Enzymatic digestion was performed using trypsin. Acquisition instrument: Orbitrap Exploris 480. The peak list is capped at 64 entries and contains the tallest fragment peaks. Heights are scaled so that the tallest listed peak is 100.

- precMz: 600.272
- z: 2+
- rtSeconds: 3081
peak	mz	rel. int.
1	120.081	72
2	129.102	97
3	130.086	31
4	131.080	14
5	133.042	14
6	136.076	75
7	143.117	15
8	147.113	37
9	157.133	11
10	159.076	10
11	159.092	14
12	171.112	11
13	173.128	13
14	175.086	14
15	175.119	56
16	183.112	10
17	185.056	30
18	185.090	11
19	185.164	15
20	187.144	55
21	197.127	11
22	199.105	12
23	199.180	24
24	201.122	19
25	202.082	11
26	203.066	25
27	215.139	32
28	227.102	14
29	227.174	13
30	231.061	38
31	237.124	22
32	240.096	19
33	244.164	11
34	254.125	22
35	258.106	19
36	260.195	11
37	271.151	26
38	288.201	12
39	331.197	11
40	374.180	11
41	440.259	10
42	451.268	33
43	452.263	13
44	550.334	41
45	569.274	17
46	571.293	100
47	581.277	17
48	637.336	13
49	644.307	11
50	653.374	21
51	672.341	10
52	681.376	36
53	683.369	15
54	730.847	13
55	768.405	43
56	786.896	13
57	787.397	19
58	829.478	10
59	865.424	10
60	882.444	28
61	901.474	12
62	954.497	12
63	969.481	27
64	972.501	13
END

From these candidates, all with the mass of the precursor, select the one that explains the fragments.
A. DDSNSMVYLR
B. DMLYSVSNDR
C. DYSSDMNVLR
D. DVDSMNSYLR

Choose A, DDSNSMVYLR. How many b and y ions does each candidate match? 9 for A, 1 for B, 2 for C and 3 for D.

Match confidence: confident
Peak assignments: Y immonium (136.076), y1 (175.119), y6 (768.405), y4 (550.334), b2 (231.061), y5 (681.376), y3 (451.268), y7 (882.444), y8 (969.481), a2 (203.066), y2 (288.201), y7-NH3 (865.424)